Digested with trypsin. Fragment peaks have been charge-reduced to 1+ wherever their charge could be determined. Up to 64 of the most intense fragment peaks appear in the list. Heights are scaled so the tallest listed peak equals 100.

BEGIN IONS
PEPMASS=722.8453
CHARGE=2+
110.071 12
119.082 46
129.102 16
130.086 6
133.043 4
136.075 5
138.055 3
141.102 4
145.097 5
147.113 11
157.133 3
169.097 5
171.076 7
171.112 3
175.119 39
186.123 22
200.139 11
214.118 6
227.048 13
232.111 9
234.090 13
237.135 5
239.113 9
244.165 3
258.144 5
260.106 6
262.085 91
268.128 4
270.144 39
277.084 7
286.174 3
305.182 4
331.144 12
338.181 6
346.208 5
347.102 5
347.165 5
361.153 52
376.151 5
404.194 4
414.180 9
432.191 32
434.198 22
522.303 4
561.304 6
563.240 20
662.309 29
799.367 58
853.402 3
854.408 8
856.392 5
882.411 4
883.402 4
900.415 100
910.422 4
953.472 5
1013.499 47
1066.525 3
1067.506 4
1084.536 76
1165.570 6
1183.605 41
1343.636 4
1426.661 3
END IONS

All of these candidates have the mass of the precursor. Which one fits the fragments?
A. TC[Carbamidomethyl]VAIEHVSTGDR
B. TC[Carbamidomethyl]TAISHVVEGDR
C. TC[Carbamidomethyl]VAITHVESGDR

Answer: C (TC[Carbamidomethyl]VAITHVESGDR). Matched b and y ions: 10 for A, 5 for B and 14 for C.

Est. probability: 99%
Interpreted peaks:
110.071: immonium H
133.043: immonium C(cam)
171.112: int. VA
175.119: y1
232.111: int. C[Carbamidomethyl]V-CO
234.090: a2
237.135: int. HV
239.113: int. TH
260.106: int. C[Carbamidomethyl]V
262.085: b2
286.174: int. AIT
331.144: int. C[Carbamidomethyl]VA
338.181: int. THV
347.165: y3
361.153: b3
404.194: a4
414.180: b4-H2O
432.191: b4
434.198: y4
563.240: y5
662.309: y6
799.367: y7
882.411: y8-H2O
900.415: y8
1013.499: y9
1066.525: y10-H2O
1067.506: y10-NH3
1084.536: y10
1183.605: y11
1343.636: y12